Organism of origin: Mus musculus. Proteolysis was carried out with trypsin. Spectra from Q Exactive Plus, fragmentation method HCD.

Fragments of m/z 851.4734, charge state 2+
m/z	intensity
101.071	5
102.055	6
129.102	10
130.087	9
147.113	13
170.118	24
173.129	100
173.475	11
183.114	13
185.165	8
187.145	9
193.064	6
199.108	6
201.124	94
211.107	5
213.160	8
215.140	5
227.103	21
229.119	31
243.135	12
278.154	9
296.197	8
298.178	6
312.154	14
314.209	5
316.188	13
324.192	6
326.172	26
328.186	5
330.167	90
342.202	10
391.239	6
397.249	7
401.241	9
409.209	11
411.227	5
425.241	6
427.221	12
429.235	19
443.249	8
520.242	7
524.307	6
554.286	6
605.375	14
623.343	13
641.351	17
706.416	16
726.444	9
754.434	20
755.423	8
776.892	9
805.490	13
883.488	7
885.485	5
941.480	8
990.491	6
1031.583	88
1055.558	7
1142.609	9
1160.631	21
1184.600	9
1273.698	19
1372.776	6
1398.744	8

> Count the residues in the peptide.
Residues: 14.

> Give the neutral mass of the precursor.
Take the m/z, subtract 1.00728, multiply what remains by 2, and you get 1700.932 Da.

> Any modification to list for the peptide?
Yes, this peptide has hydroxyisobutyrylation on K11.

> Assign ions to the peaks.
immonium E 102.055 | y1-H2O 129.102 | y1-NH3 130.087 | y1 147.113 | a2 173.129 | b2-H2O 183.114 | internal-VL-CO 185.165 | internal-EP-CO 199.108 | b2 201.124 | internal-VE-H2O 211.107 | internal-VL 213.160 | internal-LE-CO 215.140 | internal-EP 227.103 | internal-VE 229.119 | internal-LE 243.135 | y2 278.154 | internal-TK[hydroxyisobutyryl]-H2O 298.178 | b3-H2O 312.154 | internal-TK[hydroxyisobutyryl] 316.188 | internal-EVL-H2O 324.192 | internal-PEV 326.172 | internal-VEV 328.186 | b3 330.167 | internal-EVL 342.202 | y3 391.239 | a4 401.241 | b4-H2O 411.227 | internal-PEVT 427.221 | b4 429.235 | b5-H2O 524.307 | y4 605.375 | internal-PEVTK[hydroxyisobutyryl] 641.351 | y5 706.416 | internal-PEVTK[hydroxyisobutyryl]L 754.434 | y6 805.490 | y8 1031.583 | y9-H2O 1142.609 | y9 1160.631 | y10 1273.698 | y11 1372.776

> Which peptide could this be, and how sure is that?
TVEVLEPEVTK[hydroxyisobutyryl]LMK
P(correct): 0.90
Also possible: nothing close

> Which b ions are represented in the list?
b2, b3 and b4.

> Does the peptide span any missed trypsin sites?
No site was missed.